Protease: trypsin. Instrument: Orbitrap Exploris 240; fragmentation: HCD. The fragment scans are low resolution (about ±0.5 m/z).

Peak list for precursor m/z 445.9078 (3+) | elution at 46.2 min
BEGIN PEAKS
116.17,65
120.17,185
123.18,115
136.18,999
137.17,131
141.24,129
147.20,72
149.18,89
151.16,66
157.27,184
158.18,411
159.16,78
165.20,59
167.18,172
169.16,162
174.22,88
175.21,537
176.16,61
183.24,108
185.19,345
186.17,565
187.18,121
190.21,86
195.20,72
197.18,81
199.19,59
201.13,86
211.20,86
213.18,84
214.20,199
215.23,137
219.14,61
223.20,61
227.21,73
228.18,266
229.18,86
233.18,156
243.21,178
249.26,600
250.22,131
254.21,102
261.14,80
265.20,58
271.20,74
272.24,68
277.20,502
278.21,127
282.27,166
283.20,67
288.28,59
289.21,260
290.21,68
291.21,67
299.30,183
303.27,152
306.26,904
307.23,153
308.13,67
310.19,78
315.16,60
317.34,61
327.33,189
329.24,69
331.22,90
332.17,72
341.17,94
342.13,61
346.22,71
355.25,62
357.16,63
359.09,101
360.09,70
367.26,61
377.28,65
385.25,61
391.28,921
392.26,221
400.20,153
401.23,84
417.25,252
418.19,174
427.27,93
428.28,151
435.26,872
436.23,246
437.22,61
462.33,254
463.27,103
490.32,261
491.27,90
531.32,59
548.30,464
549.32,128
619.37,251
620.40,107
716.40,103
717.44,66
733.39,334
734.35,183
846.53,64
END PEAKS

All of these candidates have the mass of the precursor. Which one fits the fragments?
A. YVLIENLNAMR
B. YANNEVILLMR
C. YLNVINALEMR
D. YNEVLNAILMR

Final answer: C, YLNVINALEMR. The counts of b and y ions that match are 5 for A, 4 for B, 13 for C and 7 for D.

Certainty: very high
Fragment assignments: 136.18 [Y immonium], 158.18 [y1-NH3], 175.21 [y1], 249.26 [a2], 277.20 [b2], 289.21 [y2-NH3], 306.26 [y2], 310.19 [y5²⁺], 367.26 [y6²⁺], 391.28 [b3], 392.26 [b3 13C], 417.25 [y3-H2O], 435.26 [y3], 436.23 [y3 13C], 462.33 [a4], 490.32 [b4], 491.27 [b4 13C], 531.32 [y4-NH3], 548.30 [y4], 549.32 [y4 13C], 619.37 [y5], 620.40 [y5 13C], 733.39 [y6], 734.35 [y6 13C], 846.53 [y7]